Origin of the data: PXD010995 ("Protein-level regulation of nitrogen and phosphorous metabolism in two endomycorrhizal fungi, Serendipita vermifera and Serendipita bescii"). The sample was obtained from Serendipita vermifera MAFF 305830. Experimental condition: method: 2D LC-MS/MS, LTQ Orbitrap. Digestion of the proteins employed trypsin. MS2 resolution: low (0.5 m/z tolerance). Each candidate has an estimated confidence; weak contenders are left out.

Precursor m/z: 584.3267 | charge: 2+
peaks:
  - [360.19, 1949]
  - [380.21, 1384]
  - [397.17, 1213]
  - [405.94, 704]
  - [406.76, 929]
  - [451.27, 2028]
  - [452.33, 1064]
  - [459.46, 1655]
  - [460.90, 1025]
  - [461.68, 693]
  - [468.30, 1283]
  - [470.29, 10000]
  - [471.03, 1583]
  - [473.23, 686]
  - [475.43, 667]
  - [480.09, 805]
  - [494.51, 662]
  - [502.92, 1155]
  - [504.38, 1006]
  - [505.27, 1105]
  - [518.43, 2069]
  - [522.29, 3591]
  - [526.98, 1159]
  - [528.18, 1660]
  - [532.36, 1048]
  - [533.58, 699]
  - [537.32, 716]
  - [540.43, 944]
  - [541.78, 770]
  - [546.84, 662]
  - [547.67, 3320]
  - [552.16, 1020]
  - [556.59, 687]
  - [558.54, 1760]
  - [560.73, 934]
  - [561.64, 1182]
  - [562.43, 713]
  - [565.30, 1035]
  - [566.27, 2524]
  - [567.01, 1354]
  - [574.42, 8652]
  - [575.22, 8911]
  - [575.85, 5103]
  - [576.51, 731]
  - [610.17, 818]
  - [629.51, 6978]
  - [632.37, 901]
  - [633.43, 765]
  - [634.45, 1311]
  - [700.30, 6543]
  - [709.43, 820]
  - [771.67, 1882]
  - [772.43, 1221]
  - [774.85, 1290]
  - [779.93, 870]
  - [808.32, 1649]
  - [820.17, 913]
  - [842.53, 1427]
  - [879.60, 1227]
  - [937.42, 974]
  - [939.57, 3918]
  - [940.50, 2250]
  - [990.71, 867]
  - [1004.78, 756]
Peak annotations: y4 at 360.19, y5 at 459.46, y6 at 558.54, y7 at 629.51, y8 at 700.30, y9 at 771.67, y10 at 842.53, y11 at 939.57, y11(2+) at 470.29, b5 at 397.17, b6 at 468.30, b8 at 610.17, b9 at 709.43, b10 at 808.32, b11 at 879.60, y6-H2O at 540.43, b5-NH3 at 380.21, b6-NH3 at 451.27, b7-NH3 at 522.29, prec-H2O(2+) at 575.22, y11 13C at 940.50
Putative peptide: GGNPAAAAVVAAAK
Chance of being right: 99%
Modified residues: none; Chemical formula: C50H86N16O16; Mass error: -1.6 ppm; Explained intensity: 52%; Bonds covered: 9 of 13; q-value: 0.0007; From protein: RRM domain-containing protein (M408DRAFT_37398, A0A0C3B960); Organism: Serendipita vermifera